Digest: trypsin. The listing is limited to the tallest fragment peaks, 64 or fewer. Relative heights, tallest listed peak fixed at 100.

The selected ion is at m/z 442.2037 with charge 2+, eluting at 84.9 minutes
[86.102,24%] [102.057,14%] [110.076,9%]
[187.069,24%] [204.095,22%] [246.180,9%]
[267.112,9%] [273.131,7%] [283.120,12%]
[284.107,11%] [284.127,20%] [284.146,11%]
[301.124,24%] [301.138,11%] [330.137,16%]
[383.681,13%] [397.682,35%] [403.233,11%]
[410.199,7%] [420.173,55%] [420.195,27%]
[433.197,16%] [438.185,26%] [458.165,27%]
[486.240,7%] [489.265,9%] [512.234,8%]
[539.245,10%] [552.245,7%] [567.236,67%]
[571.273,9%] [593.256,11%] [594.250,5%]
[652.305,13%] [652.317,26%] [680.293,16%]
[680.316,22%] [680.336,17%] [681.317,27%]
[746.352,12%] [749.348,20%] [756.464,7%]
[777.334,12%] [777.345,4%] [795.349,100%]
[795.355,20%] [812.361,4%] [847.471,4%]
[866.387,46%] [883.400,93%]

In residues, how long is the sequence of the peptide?
The peptide has 7 residues.

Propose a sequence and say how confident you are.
{"HYHELNA": "98%"}

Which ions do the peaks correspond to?
187.069 y2-NH3+, 204.095 y2+, 273.131 a2+, 283.120 b2-H2O+, 301.124 b2+, 397.682 b6++, 410.199 a3+, 420.173 b3-H2O+, 433.197 precursor-H2O++, 438.185 b3+, 567.236 b4+, 652.317 a5+, 680.316 b5+, 746.352 y6+, 777.334 b6-NH3+, 883.400 precursor+